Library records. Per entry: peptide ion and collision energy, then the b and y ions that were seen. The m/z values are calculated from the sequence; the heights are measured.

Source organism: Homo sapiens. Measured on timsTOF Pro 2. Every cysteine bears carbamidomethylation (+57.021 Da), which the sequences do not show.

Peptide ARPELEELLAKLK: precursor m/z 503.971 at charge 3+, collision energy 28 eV
230.168	37	y4++
260.197	8	y2+
284.166	28	b5++
286.710	20	y5++
348.687	28	b6++
388.292	10	y3+
413.209	29	b7++
454.241	25	b4+
459.329	100	y4+
526.293	31	b9++
567.325	55	b5+
572.413	37	y5+
682.401	15	b12++
685.497	36	y6+
696.367	54	b6+
814.540	25	y7+
825.410	23	b7+
938.494	39	b8+
943.582	26	y8+
1051.578	9	b9+

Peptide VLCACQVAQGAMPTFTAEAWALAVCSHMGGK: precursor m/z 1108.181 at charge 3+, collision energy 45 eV
373.190	71	b3+
444.228	97	b4+
875.386	37	y8+
946.423	81	y9+
1030.481	85	b9+
1059.507	77	y10+
1083.002	100	y20++
1147.032	84	y22++
1158.539	74	b11+
1246.580	34	y24++
1560.205	10	b29++

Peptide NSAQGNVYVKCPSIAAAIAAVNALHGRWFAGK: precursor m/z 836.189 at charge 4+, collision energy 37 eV
202.082	51	b2+
401.178	39	b4+
458.199	21	b5+
536.296	43	y9++
571.815	57	y10++
572.242	31	b6+
608.319	39	y5+
611.288	36	b11++
628.836	47	y11++
671.311	17	b7+
678.370	39	y12++
703.330	25	b13++
713.889	72	y13++
749.407	39	y14++
759.872	44	b14++
764.420	48	y6+
795.391	31	b15++
805.949	35	y15++
821.442	18	y7+
830.909	25	b16++
834.374	21	b8+
841.468	46	y16++
866.428	22	b17++
876.986	39	y17++
912.505	100	y18++
933.442	25	b9+
958.488	10	b19++
958.501	41	y8+
969.047	42	y19++
1012.563	47	y20++
1043.541	39	b21++
1061.089	54	y21++
1061.537	7	b10+
1071.585	16	y9+
1100.563	7	b22++
1141.105	33	y22++
1205.152	52	y23++
1256.665	47	y11+
1405.653	37	b13+

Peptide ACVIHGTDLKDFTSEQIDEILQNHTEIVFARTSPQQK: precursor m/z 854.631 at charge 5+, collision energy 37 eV
548.284	68	b10++
581.286	42	b5+
605.798	56	b11++
637.864	69	y11++
638.308	47	b6+
729.856	69	b13++
773.372	60	b14++
821.439	52	y14++
854.383	57	b8+
878.460	74	y15++
901.923	43	b16++
942.490	62	y16++
958.465	65	b17++
967.467	22	b9+
999.032	100	y17++
1080.499	50	b19++
1137.041	13	b20++
1177.609	29	y20++
1210.589	47	b11+
1234.151	45	y21++
1314.634	30	b23++
1545.737	32	b14+